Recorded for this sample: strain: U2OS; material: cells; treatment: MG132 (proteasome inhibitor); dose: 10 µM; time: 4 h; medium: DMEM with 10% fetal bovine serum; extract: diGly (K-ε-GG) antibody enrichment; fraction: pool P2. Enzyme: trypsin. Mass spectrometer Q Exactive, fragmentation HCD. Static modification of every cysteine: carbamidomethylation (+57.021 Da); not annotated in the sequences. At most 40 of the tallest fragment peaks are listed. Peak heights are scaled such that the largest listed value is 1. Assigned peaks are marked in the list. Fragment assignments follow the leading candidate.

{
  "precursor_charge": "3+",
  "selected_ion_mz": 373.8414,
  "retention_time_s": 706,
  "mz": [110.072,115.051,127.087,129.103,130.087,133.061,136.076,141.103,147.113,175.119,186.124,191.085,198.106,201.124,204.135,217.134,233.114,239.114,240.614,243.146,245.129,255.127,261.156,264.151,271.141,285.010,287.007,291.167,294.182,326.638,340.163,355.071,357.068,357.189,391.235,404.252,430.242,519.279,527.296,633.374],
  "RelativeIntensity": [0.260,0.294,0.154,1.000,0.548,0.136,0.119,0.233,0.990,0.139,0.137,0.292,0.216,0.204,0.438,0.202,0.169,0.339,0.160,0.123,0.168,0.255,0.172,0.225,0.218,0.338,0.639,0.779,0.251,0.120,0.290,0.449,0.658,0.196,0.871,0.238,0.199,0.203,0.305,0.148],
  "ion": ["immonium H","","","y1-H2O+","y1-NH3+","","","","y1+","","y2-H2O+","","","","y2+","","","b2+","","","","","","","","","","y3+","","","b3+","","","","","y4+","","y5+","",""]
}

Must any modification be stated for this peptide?
Yes, namely oxidation on M4.

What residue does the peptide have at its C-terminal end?
Lysine (K)

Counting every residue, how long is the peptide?
11 residues long.

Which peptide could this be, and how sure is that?
THTM(ox)GGDLSGK, 99%

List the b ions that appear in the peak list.
b2 and b3.